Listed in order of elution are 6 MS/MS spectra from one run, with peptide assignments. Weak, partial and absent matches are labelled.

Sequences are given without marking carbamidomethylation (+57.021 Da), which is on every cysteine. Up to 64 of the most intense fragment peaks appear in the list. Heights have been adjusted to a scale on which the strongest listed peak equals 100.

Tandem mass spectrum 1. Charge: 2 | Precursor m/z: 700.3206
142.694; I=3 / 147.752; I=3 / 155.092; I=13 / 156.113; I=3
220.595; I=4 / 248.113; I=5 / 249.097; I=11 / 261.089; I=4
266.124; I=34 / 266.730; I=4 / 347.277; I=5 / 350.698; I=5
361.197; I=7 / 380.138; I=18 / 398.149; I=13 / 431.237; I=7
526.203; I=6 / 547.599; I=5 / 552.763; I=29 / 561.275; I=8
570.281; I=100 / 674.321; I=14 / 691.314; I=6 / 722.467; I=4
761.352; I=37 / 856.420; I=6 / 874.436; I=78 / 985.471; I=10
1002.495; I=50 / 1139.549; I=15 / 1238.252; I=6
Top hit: M[+31.9898]PHQLSGGEQQR (0.85)
Calculated mass: 1398.6310 Da
Matched peaks:
142.694; I=3 (n/a) / 147.752; I=3 (n/a) / 155.092; I=13 (n/a) / 156.113; I=3 (n/a)
220.595; I=4 (n/a) / 248.113; I=5 (n/a) / 249.097; I=11 (n/a) / 261.089; I=4 (b_2+)
266.124; I=34 (internal-HQ) / 266.730; I=4 (n/a) / 347.277; I=5 (n/a) / 350.698; I=5 (n/a)
361.197; I=7 (n/a) / 380.138; I=18 (b_3-H2O+) / 398.149; I=13 (b_3+) / 431.237; I=7 (y_3+)
526.203; I=6 (b_4+) / 547.599; I=5 (n/a) / 552.763; I=29 (n/a) / 561.275; I=8 (y_10-H2O++)
570.281; I=100 (y_10++) / 674.321; I=14 (y_6+) / 691.314; I=6 (p-H2O++) / 722.467; I=4 (n/a)
761.352; I=37 (y_7+) / 856.420; I=6 (y_8-H2O+) / 874.436; I=78 (y_8+) / 985.471; I=10 (y_9-NH3+)
1002.495; I=50 (y_9+) / 1139.549; I=15 (y_10+) / 1238.252; I=6 (n/a)

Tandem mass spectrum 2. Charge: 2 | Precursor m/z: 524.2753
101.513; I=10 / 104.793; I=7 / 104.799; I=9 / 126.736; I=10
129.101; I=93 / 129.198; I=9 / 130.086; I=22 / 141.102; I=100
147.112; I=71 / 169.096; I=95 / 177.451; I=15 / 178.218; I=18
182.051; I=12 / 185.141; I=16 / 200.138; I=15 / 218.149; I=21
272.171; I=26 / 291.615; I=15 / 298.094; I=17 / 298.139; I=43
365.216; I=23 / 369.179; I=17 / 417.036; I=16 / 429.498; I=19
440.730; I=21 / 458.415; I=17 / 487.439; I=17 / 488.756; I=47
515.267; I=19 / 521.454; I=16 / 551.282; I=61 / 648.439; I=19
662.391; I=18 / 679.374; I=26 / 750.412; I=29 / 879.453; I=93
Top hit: [+26.0157]-AAEAKGEFAK (0.80)
Matched peaks:
101.513; I=10 (n/a) / 104.793; I=7 (n/a) / 104.799; I=9 (n/a) / 126.736; I=10 (n/a)
129.101; I=93 (y_1-H2O+) / 129.198; I=9 (n/a) / 130.086; I=22 (y_1-NH3+) / 141.102; I=100 (a_2+)
147.112; I=71 (y_1+) / 169.096; I=95 (b_2+) / 177.451; I=15 (n/a) / 178.218; I=18 (n/a)
182.051; I=12 (n/a) / 185.141; I=16 (n/a) / 200.138; I=15 (y_2-H2O+) / 218.149; I=21 (y_2+)
272.171; I=26 (n/a) / 291.615; I=15 (n/a) / 298.094; I=17 (n/a) / 298.139; I=43 (b_3+)
365.216; I=23 (y_3+) / 369.179; I=17 (b_4+) / 417.036; I=16 (n/a) / 429.498; I=19 (n/a)
440.730; I=21 (n/a) / 458.415; I=17 (n/a) / 487.439; I=17 (n/a) / 488.756; I=47 (n/a)
515.267; I=19 (p-H2O++) / 521.454; I=16 (n/a) / 551.282; I=61 (y_5+) / 648.439; I=19 (n/a)
662.391; I=18 (n/a) / 679.374; I=26 (y_6+) / 750.412; I=29 (y_7+) / 879.453; I=93 (y_8+)

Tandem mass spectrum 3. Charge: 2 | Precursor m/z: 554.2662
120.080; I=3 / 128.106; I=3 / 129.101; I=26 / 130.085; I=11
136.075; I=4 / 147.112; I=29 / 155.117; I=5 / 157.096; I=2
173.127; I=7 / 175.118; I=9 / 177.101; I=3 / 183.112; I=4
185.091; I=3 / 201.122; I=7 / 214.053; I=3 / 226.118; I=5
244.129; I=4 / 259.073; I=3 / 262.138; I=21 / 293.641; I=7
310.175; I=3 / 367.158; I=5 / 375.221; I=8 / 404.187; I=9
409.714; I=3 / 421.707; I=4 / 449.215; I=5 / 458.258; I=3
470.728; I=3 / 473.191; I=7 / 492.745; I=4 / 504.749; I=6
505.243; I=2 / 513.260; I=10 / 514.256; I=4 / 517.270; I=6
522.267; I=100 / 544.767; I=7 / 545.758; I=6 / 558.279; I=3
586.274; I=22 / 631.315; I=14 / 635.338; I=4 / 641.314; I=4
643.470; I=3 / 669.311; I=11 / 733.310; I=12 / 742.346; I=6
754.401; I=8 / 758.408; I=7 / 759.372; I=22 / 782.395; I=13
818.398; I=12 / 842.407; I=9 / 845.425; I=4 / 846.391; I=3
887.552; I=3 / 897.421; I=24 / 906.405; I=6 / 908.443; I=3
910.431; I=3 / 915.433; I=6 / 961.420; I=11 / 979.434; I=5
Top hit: [+42.0106]-RCNLM[+15.9949]LDK (0.80)
Matched peaks:
120.080; I=3 (n/a) / 128.106; I=3 (n/a) / 129.101; I=26 (y_1-H2O+) / 130.085; I=11 (y_1-NH3+)
136.075; I=4 (n/a) / 147.112; I=29 (y_1+) / 155.117; I=5 (n/a) / 157.096; I=2 (n/a)
173.127; I=7 (n/a) / 175.118; I=9 (n/a) / 177.101; I=3 (n/a) / 183.112; I=4 (n/a)
185.091; I=3 (n/a) / 201.122; I=7 (n/a) / 214.053; I=3 (n/a) / 226.118; I=5 (n/a)
244.129; I=4 (y_2-H2O+) / 259.073; I=3 (n/a) / 262.138; I=21 (y_2+) / 293.641; I=7 (b_4++)
310.175; I=3 (n/a) / 367.158; I=5 (b_5++) / 375.221; I=8 (y_3+) / 404.187; I=9 (n/a)
409.714; I=3 (n/a) / 421.707; I=4 (n/a) / 449.215; I=5 (n/a) / 458.258; I=3 (y_4-CH4SO+)
470.728; I=3 (n/a) / 473.191; I=7 (b_3+) / 492.745; I=4 (n/a) / 504.749; I=6 (n/a)
505.243; I=2 (n/a) / 513.260; I=10 (n/a) / 514.256; I=4 (n/a) / 517.270; I=6 (n/a)
522.267; I=100 (p-CH4SO++) / 544.767; I=7 (n/a) / 545.758; I=6 (p-NH3++) / 558.279; I=3 (a_4+)
586.274; I=22 (b_4+) / 631.315; I=14 (n/a) / 635.338; I=4 (y_5+) / 641.314; I=4 (n/a)
643.470; I=3 (n/a) / 669.311; I=11 (b_5-CH4SO+) / 733.310; I=12 (b_5+) / 742.346; I=6 (n/a)
754.401; I=8 (n/a) / 758.408; I=7 (n/a) / 759.372; I=22 (n/a) / 782.395; I=13 (b_6-CH4SO+)
818.398; I=12 (a_6+) / 842.407; I=9 (n/a) / 845.425; I=4 (n/a) / 846.391; I=3 (b_6+)
887.552; I=3 (n/a) / 897.421; I=24 (b_7-CH4SO+) / 906.405; I=6 (n/a) / 908.443; I=3 (n/a)
910.431; I=3 (n/a) / 915.433; I=6 (n/a) / 961.420; I=11 (b_7+) / 979.434; I=5 (n/a)

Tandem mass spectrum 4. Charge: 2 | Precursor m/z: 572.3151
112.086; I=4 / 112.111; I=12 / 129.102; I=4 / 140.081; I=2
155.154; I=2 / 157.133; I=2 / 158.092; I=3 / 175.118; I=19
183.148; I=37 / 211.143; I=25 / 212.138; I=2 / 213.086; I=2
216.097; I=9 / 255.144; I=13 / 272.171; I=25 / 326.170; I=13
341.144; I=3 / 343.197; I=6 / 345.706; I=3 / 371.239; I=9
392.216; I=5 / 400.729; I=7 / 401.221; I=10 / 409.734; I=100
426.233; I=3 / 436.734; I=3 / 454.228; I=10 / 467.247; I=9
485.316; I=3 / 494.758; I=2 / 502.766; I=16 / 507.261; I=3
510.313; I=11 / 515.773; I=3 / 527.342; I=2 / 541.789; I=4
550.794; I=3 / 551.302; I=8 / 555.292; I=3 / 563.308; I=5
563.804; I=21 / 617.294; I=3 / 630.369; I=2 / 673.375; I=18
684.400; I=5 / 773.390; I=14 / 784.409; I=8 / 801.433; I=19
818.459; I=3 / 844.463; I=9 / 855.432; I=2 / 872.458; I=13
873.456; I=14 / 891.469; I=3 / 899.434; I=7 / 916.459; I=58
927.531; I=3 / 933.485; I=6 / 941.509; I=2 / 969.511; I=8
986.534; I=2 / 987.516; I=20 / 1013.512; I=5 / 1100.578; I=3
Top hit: [+26.0157]-LADQYRVPR (0.55)
Matched peaks:
112.086; I=4 (imm R-NH3) / 112.111; I=12 (a_1+) / 129.102; I=4 (n/a) / 140.081; I=2 (n/a)
155.154; I=2 (n/a) / 157.133; I=2 (n/a) / 158.092; I=3 (y_1-NH3+) / 175.118; I=19 (y_1+)
183.148; I=37 (a_2+) / 211.143; I=25 (b_2+) / 212.138; I=2 (n/a) / 213.086; I=2 (n/a)
216.097; I=9 (n/a) / 255.144; I=13 (y_2-NH3+) / 272.171; I=25 (y_2+) / 326.170; I=13 (b_3+)
341.144; I=3 (n/a) / 343.197; I=6 (n/a) / 345.706; I=3 (y_5++) / 371.239; I=9 (y_3+)
392.216; I=5 (n/a) / 400.729; I=7 (n/a) / 401.221; I=10 (y_6-NH3++) / 409.734; I=100 (y_6++)
426.233; I=3 (a_4+) / 436.734; I=3 (b_7++) / 454.228; I=10 (b_4+) / 467.247; I=9 (y_7++)
485.316; I=3 (n/a) / 494.758; I=2 (n/a) / 502.766; I=16 (y_8++) / 507.261; I=3 (n/a)
510.313; I=11 (y_4-NH3+) / 515.773; I=3 (n/a) / 527.342; I=2 (y_4+) / 541.789; I=4 (n/a)
550.794; I=3 (n/a) / 551.302; I=8 (n/a) / 555.292; I=3 (n/a) / 563.308; I=5 (p-H2O++)
563.804; I=21 (p-NH3++) / 617.294; I=3 (b_5+) / 630.369; I=2 (n/a) / 673.375; I=18 (y_5-NH3+)
684.400; I=5 (n/a) / 773.390; I=14 (b_6+) / 784.409; I=8 (n/a) / 801.433; I=19 (y_6-NH3+)
818.459; I=3 (y_6+) / 844.463; I=9 (a_7+) / 855.432; I=2 (b_7-NH3+) / 872.458; I=13 (b_7+)
873.456; I=14 (b_7+ iso1) / 891.469; I=3 (n/a) / 899.434; I=7 (n/a) / 916.459; I=58 (y_7-NH3+)
927.531; I=3 (n/a) / 933.485; I=6 (y_7+) / 941.509; I=2 (n/a) / 969.511; I=8 (b_8+)
986.534; I=2 (n/a) / 987.516; I=20 (n/a) / 1013.512; I=5 (n/a) / 1100.578; I=3 (n/a)

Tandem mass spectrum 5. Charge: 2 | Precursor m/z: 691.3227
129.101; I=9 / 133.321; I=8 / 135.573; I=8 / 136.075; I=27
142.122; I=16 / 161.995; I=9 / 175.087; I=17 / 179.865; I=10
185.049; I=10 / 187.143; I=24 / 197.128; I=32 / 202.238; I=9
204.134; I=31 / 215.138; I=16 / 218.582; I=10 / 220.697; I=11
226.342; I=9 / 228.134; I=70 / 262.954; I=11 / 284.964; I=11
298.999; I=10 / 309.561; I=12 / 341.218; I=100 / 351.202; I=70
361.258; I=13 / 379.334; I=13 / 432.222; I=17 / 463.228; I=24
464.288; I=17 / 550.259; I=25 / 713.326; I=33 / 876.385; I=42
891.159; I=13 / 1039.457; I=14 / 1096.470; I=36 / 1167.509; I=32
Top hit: LTAGYYYSNW[+15.9949]K (0.75)
Matched peaks:
129.101; I=9 (y_1-H2O+) / 133.321; I=8 (n/a) / 135.573; I=8 (n/a) / 136.075; I=27 (imm Y)
142.122; I=16 (n/a) / 161.995; I=9 (n/a) / 175.087; I=17 (n/a) / 179.865; I=10 (n/a)
185.049; I=10 (n/a) / 187.143; I=24 (a_2+) / 197.128; I=32 (b_2-H2O+) / 202.238; I=9 (n/a)
204.134; I=31 (n/a) / 215.138; I=16 (b_2+) / 218.582; I=10 (n/a) / 220.697; I=11 (n/a)
226.342; I=9 (n/a) / 228.134; I=70 (n/a) / 262.954; I=11 (n/a) / 284.964; I=11 (n/a)
298.999; I=10 (n/a) / 309.561; I=12 (n/a) / 341.218; I=100 (n/a) / 351.202; I=70 (n/a)
361.258; I=13 (n/a) / 379.334; I=13 (n/a) / 432.222; I=17 (n/a) / 463.228; I=24 (y_3+)
464.288; I=17 (n/a) / 550.259; I=25 (y_4+) / 713.326; I=33 (y_5+) / 876.385; I=42 (y_6+)
891.159; I=13 (n/a) / 1039.457; I=14 (y_7+) / 1096.470; I=36 (y_8+) / 1167.509; I=32 (y_9+)

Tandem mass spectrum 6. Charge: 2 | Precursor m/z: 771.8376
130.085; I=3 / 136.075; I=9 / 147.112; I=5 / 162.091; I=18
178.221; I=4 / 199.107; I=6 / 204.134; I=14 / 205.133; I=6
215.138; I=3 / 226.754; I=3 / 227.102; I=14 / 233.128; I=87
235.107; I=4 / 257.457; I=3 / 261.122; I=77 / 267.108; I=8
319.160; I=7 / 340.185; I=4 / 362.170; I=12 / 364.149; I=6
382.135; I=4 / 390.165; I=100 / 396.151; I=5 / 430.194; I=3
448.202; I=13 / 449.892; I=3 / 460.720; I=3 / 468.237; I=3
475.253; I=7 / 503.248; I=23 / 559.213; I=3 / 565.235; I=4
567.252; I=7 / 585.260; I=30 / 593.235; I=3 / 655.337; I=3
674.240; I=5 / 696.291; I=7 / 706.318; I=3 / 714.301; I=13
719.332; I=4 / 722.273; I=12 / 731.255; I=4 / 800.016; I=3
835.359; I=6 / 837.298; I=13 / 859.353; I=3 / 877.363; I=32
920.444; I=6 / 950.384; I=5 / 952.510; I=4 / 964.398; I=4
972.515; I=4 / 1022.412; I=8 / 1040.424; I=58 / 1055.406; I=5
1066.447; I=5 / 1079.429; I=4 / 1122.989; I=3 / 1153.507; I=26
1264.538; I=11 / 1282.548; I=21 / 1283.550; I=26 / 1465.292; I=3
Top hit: [+26.0157]-YAEIYYEHEDGK (0.90)
Calculated mass: 1541.6674 Da
Matched peaks:
130.085; I=3 (y_1-NH3+) / 136.075; I=9 (imm Y) / 147.112; I=5 (y_1+) / 162.091; I=18 (a_1+)
178.221; I=4 (n/a) / 199.107; I=6 (n/a) / 204.134; I=14 (y_2+) / 205.133; I=6 (n/a)
215.138; I=3 (n/a) / 226.754; I=3 (n/a) / 227.102; I=14 (n/a) / 233.128; I=87 (a_2+)
235.107; I=4 (n/a) / 257.457; I=3 (n/a) / 261.122; I=77 (b_2+) / 267.108; I=8 (internal-EH)
319.160; I=7 (y_3+) / 340.185; I=4 (n/a) / 362.170; I=12 (a_3+) / 364.149; I=6 (n/a)
382.135; I=4 (internal-HED) / 390.165; I=100 (b_3+) / 396.151; I=5 (internal-EHE) / 430.194; I=3 (y_4-H2O+)
448.202; I=13 (y_4+) / 449.892; I=3 (n/a) / 460.720; I=3 (n/a) / 468.237; I=3 (n/a)
475.253; I=7 (a_4+) / 503.248; I=23 (b_4+) / 559.213; I=3 (internal-YEHE) / 565.235; I=4 (n/a)
567.252; I=7 (y_5-H2O+) / 585.260; I=30 (y_5+) / 593.235; I=3 (internal-YYEH) / 655.337; I=3 (n/a)
674.240; I=5 (n/a) / 696.291; I=7 (y_6-H2O+) / 706.318; I=3 (n/a) / 714.301; I=13 (y_6+)
719.332; I=4 (n/a) / 722.273; I=12 (n/a) / 731.255; I=4 (n/a) / 800.016; I=3 (n/a)
835.359; I=6 (n/a) / 837.298; I=13 (n/a) / 859.353; I=3 (y_7-H2O+) / 877.363; I=32 (y_7+)
920.444; I=6 (n/a) / 950.384; I=5 (n/a) / 952.510; I=4 (n/a) / 964.398; I=4 (n/a)
972.515; I=4 (n/a) / 1022.412; I=8 (y_8-H2O+) / 1040.424; I=58 (y_8+) / 1055.406; I=5 (n/a)
1066.447; I=5 (n/a) / 1079.429; I=4 (n/a) / 1122.989; I=3 (n/a) / 1153.507; I=26 (y_9+)
1264.538; I=11 (y_10-H2O+) / 1282.548; I=21 (y_10+) / 1283.550; I=26 (y_10+ iso1) / 1465.292; I=3 (n/a)

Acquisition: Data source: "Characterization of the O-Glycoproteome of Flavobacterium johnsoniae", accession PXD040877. Sample origin: Flavobacterium johnsoniae UW101. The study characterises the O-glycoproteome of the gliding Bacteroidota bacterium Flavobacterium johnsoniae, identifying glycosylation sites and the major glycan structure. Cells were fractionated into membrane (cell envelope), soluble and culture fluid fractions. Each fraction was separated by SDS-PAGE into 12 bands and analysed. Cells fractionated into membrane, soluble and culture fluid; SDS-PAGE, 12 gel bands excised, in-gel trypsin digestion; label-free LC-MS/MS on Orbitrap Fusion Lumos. Sample details: strain: UW101; extract: SDS-PAGE gel bands, trypsin digest. The protein sample was treated with trypsin for digestion. For these measurements the instrument was Orbitrap Fusion Lumos.